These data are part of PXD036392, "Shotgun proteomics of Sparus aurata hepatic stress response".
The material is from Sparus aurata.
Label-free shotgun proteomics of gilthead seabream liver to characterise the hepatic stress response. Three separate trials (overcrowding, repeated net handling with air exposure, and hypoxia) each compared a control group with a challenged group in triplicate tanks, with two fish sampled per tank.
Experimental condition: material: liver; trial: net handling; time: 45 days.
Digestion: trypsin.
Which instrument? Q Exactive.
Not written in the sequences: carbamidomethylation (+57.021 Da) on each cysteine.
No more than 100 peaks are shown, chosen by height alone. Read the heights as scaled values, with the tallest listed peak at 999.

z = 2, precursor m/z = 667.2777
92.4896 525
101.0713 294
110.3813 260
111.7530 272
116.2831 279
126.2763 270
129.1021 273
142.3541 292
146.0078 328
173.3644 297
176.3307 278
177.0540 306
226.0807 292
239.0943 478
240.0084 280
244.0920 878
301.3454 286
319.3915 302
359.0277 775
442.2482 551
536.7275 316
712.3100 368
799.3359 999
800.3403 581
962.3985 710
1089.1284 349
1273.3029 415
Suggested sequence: DQQYSFCTER (prob. 0.90)
Mods: only the fixed ones
Formula: C55H80N16O21S
Calculated monoisotopic mass: 1332.5405 Da
Precursor error: +0.3 ppm
Share of listed intensity explained: 39%
Backbone bonds with an ion: 4 of 9
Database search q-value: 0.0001
Protein's organism: Sparus aurata
Neutral mass: 1332.541 Da
Order not shown by the fragments: D1-Q2, F6-R10
Fragment assignments:
- 712.3100: y5
- 799.3359: y6
- 962.3985: y7
- 244.0920: b2
- 536.7275: y8-H2O^2
- 226.0807: b2-H2O
- 101.0713: immonium Q
- 800.3403: y6 13C